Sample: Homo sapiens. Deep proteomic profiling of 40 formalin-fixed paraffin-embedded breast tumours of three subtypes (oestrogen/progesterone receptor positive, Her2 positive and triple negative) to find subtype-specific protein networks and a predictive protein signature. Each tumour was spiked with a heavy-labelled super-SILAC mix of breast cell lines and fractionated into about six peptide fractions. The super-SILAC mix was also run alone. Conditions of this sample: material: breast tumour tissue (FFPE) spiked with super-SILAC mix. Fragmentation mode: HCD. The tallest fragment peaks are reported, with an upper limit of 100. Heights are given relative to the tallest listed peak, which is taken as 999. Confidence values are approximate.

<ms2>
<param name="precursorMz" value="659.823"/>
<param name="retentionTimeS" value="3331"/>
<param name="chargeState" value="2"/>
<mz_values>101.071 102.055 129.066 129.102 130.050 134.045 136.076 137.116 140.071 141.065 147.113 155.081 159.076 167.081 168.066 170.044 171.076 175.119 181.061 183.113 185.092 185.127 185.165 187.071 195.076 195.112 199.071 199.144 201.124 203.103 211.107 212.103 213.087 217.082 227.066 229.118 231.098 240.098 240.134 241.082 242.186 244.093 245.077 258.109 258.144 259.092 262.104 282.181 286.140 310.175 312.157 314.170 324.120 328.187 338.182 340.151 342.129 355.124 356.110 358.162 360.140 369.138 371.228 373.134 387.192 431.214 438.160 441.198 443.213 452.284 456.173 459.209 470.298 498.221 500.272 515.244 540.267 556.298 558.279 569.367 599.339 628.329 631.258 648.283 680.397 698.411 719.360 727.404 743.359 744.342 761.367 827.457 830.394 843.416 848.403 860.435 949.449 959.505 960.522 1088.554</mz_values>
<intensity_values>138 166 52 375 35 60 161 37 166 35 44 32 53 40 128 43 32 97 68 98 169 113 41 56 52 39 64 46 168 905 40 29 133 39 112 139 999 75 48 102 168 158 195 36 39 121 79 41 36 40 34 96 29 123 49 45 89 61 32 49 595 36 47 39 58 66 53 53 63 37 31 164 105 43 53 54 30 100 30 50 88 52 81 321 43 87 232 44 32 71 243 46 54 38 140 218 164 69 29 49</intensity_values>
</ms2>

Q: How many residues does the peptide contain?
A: 11 residues in total.

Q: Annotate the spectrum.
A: 134.045 [y1 +D]; 262.104 [y2 +Q]; 648.283 [y5 +KEE]; 761.367 [y6 +L]; 860.435 [y7 +V]; 959.505 [y8 +V]; 1088.554 [y9 +E]; 231.098 [b2 +TE]; 360.140 [b3 +E]; 459.209 [b4 +V]; 558.279 [b5 +V]; 244.093 [y2-H2O]; 245.077 [y2-NH3]; 373.134 [y3-H2O]; 631.258 [y5-NH3]; 743.359 [y6-H2O]; 744.342 [y6-NH3]; 843.416 [y7-NH3]; 213.087 [b2-H2O]; 342.129 [b3-H2O]; 441.198 [b4-H2O]; 540.267 [b5-H2O]; 203.103 [a2]; 431.214 [a4]; 199.144 [internal-VV]; 201.124 [internal-EV-CO]; 211.107 [internal-EV-H2O]; 229.118 [internal-EV]; 240.098 [internal-EQ-H2O]; 240.134 [internal-KE-H2O]; 241.082 [internal-EE-H2O]; 242.186 [internal-LK]; 258.109 [internal-EQ]; 258.144 [internal-KE]; 259.092 [internal-EE]; 310.175 [internal-EVV-H2O]; 328.187 [internal-EVV]; 340.151 [internal-EEV-H2O]; 358.162 [internal-EEV]; 371.228 [internal-LKE]; 470.298 [internal-VLKE]; 500.272 [internal-LKEE]; 515.244 [internal-KEEQ]; 101.071 [imm Q]; 102.055 [imm E]

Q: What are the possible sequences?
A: TEEVVLKEEQD (prob. 99%)

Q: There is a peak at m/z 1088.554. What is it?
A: m/z 1088.554 is due to y9, that is, the last 9 residues (EVVLKEEQD), charge 1+.